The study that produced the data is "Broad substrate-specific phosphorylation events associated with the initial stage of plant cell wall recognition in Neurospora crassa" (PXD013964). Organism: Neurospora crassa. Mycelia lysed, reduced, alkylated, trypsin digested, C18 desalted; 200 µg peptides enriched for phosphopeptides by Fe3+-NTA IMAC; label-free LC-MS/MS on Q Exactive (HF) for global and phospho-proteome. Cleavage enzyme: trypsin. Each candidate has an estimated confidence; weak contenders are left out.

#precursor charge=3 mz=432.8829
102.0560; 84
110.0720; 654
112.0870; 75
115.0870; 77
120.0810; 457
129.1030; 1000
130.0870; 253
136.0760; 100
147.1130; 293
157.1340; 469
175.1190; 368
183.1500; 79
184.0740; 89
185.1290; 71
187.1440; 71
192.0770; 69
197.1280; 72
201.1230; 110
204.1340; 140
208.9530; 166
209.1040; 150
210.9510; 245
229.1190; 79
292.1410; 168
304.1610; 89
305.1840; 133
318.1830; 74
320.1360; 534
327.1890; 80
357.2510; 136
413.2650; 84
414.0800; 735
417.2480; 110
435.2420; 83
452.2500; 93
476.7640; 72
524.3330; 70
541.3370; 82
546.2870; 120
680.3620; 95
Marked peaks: 175.12 [y1] | 304.16 [y2] | 417.25 [y3] | 546.29 [y4] | 524.33 [b5-H3PO4] | 327.19 [b6-H3PO4 2+] | 102.06 [immonium E] | 112.09 [immonium R-NH3]
Top candidate: GRLS[+79.9663]KEEIER
Posterior probability: 90%
Not ruled out: none in contention
Modified residues: phosphorylation on S4
Chemical formula: C50H90N17O21P
Monoisotopic mass: 1295.6235 Da
Precursor mass error: +2.6 ppm
Bonds covered: 4 of 9
Source protein: Heat shock 70 kDa protein (hsps-1, Q01233)
Protein positions: 507-516
Taxon: Neurospora crassa
Observed mass: 1295.627 Da
Residues whose order the peaks leave open: G1-E6